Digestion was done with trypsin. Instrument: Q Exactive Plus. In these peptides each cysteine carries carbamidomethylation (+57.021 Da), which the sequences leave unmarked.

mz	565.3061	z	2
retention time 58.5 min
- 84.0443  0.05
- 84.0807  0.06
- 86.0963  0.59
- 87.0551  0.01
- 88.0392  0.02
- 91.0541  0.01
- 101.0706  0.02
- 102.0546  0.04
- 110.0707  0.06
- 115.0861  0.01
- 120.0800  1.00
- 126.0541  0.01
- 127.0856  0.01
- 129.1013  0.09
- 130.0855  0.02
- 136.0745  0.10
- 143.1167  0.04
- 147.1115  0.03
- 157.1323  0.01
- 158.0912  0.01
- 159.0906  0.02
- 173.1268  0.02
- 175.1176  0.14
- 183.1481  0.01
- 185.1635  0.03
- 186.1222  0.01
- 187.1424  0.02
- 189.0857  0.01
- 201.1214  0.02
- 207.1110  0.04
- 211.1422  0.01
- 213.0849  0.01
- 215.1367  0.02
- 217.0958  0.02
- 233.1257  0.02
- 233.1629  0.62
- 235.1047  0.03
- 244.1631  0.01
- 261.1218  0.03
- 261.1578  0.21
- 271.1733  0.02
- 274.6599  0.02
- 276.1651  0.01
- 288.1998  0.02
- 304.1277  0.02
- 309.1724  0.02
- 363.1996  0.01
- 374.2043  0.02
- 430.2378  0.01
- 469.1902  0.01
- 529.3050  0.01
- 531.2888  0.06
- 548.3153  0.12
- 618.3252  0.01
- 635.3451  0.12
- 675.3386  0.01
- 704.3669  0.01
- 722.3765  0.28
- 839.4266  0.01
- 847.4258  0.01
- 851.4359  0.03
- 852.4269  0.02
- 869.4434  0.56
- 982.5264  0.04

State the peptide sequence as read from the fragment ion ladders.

The 2+ precursor at m/z 565.3061 corresponds to a neutral mass of 1128.598 Da.

Reading from the C-terminal end, the y series starts at water plus a proton (19.018):
y1 175.1176: +156.0998 = R
y2 288.1998: +113.0822 = L/I
y4 548.3153: +260.1155 = perhaps L/I + M(+15.99), or P + Y (order unknown)
y5 635.3451: +87.0298 = S
y6 722.3765: +87.0314 = S
y7 869.4434: +147.0669 = F
y8 982.5264: +113.0830 = L/I
What is left from the last y ion to MH+: 147.08 = F

From these steps alone: FLFSS[gap 260.1155]LR. Leu and Ile weigh the same, so both are written L.

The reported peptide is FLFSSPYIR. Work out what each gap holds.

The gap of 260.1155 is PY, calculated 260.116.
Peptide mass: 1128.597 Da (calculated).

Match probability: 99%
Ion assignments: L/I immonium = 86.0963 | F immonium = 120.0800 | Y immonium = 136.0745 | y1-NH3 = 158.0912 | y1 = 175.1176 | int(FS-CO) = 207.1110 | int(FS-H2O) = 217.0958 | int(PY-CO) = 233.1257 | a2 = 233.1629 | int(FS) = 235.1047 | int(PY) = 261.1218 | b2 = 261.1578 | y2-NH3 = 271.1733 | y4^2 = 274.6599 | y2 = 288.1998 | y5-H2O^2 = 309.1724 | int(PYI) = 374.2043 | y4-NH3 = 531.2888 | y4 = 548.3153 | y5-NH3 = 618.3252 | y5 = 635.3451 | y6-H2O = 704.3669 | y6 = 722.3765 | y7-H2O = 851.4359 | y7 = 869.4434 | y8 = 982.5264